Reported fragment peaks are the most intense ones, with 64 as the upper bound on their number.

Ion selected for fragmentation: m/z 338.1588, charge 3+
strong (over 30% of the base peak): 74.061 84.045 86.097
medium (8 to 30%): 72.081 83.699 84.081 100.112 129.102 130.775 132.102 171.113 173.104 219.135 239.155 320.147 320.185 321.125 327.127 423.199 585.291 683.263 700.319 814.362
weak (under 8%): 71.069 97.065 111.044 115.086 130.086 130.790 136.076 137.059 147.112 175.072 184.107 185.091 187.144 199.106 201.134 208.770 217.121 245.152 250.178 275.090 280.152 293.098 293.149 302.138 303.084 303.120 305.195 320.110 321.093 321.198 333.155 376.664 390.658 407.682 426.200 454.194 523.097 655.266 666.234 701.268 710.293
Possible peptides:
  TPNDGRCHL - 0.99
Calculated monoisotopic mass: 1011.4556 Da
Error: -1.0 ppm
Protein match: Integrin beta-2 (ITGB2, P05107)
Taxon: Homo sapiens
Neutral mass: 1011.455 Da
Residues whose order the peaks leave open: T1-P2, G5-H8
Annotation: [(132.102, "y1+ +L"), (585.291, "y5+"), (293.149, "y5++"), (700.319, "y6+ +D"), (814.362, "y7+ +N"), (407.682, "y7++"), (199.106, "b2+ +TP"), (74.061, "a1+"), (171.113, "a2+"), (327.127, "internal PND"), (454.194, "internal GRCH"), (86.097, "imm(L/I)")]

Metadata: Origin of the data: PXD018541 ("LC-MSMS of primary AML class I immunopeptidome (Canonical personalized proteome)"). In terms of species, the sample is from Homo sapiens. No digest: the peptides were measured without adding a protease. Instrument = Q Exactive HF.